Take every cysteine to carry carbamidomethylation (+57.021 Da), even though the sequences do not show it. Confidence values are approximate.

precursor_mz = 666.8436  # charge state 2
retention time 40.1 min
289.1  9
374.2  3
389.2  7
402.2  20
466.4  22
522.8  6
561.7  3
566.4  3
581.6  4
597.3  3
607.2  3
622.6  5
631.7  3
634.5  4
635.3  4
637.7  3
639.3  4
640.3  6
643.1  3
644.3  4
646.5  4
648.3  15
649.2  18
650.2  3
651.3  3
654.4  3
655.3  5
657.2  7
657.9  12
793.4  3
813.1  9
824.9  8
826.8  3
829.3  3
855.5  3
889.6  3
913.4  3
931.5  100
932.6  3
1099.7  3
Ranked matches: {"[+27.9949]-FLIPNASQAESK": 0.40}
Annotation: y6 (649.2); y9 (931.5); y9++ (466.4); y10++ (522.8); b2 (289.1); b3 (402.2); y9-H2O (913.4); a3 (374.2); parent-H2O++ (657.9); y6 13C (650.2); y9 13C (932.6)

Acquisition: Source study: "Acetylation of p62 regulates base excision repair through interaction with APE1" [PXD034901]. Sample: Homo sapiens. Recorded for this sample: material: cells; genotype: Flag-p62 K264Q (acetylation-mimic) expression; treatment: pull-down bait Flag-p62-K264Q; extract: Flag-M2 affinity purification. The digest was prepared with trypsin. The measurements used LTQ Orbitrap Elite as the mass spectrometer and CID for fragmentation. The fragment scans are low resolution (about ±0.5 m/z).